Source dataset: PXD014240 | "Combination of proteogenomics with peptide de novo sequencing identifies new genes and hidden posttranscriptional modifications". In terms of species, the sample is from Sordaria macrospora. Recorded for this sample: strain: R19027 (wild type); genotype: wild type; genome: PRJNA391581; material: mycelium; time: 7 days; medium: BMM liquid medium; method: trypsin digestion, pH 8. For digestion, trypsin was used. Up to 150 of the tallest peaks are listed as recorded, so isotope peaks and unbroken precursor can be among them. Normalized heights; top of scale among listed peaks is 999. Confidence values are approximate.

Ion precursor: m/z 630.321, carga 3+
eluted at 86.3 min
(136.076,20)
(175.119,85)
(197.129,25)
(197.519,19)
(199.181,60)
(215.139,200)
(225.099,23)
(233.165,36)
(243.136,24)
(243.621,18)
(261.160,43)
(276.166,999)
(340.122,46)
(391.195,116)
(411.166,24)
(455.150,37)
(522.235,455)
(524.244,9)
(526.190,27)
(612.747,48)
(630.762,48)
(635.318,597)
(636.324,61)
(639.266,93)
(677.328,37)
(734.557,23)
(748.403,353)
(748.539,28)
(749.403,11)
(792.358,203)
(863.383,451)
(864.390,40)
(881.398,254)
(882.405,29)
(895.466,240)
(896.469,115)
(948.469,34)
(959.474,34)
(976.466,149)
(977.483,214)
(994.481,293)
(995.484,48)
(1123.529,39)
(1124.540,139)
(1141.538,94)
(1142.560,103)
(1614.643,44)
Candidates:
* ELIDSHDAIFLLMDTR, 99%
Formula: C83H133N21O27S
Monoisotopic mass: 1887.9400 Da
Share of listed intensity explained: 83%
Observed mass: 1887.941 Da
Residues whose order the peaks leave open: E1-L2, I3-A8
Fragment annotation:
- 175.12: y_1
- 276.17: y_2
- 391.20: y_3
- 522.24: y_4
- 635.32: y_5
- 748.40: y_6
- 895.47: y_7
- 243.14: b_2
- 881.40: b_8
- 994.48: b_9
- 1141.54: b_10
- 677.33: b_6-H2O
- 792.36: b_7-H2O
- 863.38: b_8-H2O
- 976.47: b_9-H2O
- 1123.53: b_10-H2O
- 215.14: a_2
- 225.10: int. SH
- 233.17: int. IF-CO
- 261.16: int. IF
- 340.12: int. DSH
- 455.15: int. DSHD
- 636.32: y_5 13C
- 749.40: y_6 13C
- 864.39: b_8-H2O 13C
- 882.41: b_8 13C
- 896.47: y_7 13C
- 995.48: b_9 13C